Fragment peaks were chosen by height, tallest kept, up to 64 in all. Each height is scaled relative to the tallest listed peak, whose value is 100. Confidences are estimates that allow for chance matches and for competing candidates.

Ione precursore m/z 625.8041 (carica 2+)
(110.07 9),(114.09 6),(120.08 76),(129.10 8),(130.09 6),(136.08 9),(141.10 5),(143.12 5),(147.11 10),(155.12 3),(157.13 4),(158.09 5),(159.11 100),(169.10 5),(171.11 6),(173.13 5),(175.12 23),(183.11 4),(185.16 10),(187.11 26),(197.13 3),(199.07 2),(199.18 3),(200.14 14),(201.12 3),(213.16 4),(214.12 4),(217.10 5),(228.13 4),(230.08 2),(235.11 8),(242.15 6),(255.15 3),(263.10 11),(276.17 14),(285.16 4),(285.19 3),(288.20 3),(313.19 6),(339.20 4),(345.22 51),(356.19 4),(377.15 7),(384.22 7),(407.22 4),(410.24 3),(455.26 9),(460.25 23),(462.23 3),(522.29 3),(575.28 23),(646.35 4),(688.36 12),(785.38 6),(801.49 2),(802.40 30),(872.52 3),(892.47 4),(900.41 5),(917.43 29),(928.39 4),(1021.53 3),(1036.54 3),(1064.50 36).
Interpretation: SVFDNLDN[+0.9840]GLR, 0.99
Mods: deamidation on N8
Calculated monoisotopic mass: 1249.5939 Da
Share of listed intensity explained: 72%
Order taken from the database: S1-V2
Matched peaks: y1 at 175.12, y2 at 288.20, y3 at 345.22, y4 at 460.25, y5 at 575.28, y6 at 688.36, y7 at 802.40, y8 at 917.43, y9 at 1064.50, b2 at 187.11, y1-NH3 at 158.09, y7-NH3 at 785.38, y8-NH3 at 900.41, b2-H2O at 169.10, a2 at 159.11, int. GL-CO at 143.12, int. GL at 171.11, int. NL-CO at 200.14, int. NL at 228.13, int. DN at 230.08, int. FD-CO at 235.11, int. FD at 263.10, int. FDN at 377.15, imm. F at 120.08

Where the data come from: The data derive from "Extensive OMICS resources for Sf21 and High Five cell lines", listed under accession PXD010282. Species in the dataset: Spodoptera frugiperda and Trichoplusia ni. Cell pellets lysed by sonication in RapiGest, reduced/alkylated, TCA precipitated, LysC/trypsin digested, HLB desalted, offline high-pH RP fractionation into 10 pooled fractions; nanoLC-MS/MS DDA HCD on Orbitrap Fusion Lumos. The sample: strain: Sf21; material: cells; extract: tryptic peptides, high pH reversed-phase prefractionated; method: MaxQuant Andromeda peak list, HCD FTMS. Proteins were digested with trypsin. Fragments with a clear isotope pattern were recalculated as singly charged ions.